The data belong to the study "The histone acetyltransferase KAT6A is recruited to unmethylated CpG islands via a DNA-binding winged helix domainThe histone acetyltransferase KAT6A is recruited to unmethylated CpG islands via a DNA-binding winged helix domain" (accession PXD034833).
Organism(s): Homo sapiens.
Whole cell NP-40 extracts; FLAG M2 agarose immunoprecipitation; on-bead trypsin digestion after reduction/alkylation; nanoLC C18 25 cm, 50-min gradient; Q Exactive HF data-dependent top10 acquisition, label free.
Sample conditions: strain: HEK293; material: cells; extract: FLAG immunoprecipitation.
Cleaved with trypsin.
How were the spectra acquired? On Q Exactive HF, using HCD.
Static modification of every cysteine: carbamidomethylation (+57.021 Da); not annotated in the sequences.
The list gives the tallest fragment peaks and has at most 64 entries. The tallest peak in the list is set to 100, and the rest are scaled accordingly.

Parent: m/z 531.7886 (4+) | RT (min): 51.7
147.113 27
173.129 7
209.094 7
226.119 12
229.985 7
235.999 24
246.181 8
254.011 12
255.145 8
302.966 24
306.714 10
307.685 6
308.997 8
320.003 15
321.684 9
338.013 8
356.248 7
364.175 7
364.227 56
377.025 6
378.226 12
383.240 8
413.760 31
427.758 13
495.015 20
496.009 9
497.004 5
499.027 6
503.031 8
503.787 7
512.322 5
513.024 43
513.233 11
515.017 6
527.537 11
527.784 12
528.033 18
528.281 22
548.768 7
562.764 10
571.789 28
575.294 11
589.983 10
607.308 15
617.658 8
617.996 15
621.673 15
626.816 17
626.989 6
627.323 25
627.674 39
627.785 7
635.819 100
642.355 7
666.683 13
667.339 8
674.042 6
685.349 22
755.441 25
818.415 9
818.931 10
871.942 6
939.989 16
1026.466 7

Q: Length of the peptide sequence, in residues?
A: A total of 18 residues.

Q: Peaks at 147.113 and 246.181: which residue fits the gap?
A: The gap comes to 99.068. The residue that fits is valine (V), residue mass 99.068.

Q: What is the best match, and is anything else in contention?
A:
  DKLREIVGASTNWRDHVK: very high

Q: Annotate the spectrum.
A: {"y1+": 147.113, "b2-H2O+": 226.119, "y2+": 246.181, "b5++": 321.684, "b6++": 378.226, "y3+": 383.240, "b7++": 427.758, "y17++++": 503.031, "internal LREI": 512.322, "precursor-NH3++++": 527.537, "precursor-NH3++++ 13C": 527.784, "precursor-NH3++++ 13C2": 528.033, "precursor-NH3++++ 13C3": 528.281, "y9++": 571.789, "y15+++": 589.983, "y10++": 607.308, "y11-H2O++": 626.816, "b16+++": 626.989, "y11-H2O++ 13C": 627.323, "y16+++": 627.674, "y11++": 635.819, "b5+": 642.355, "y12++": 685.349, "b6+": 755.441, "b16++": 939.989}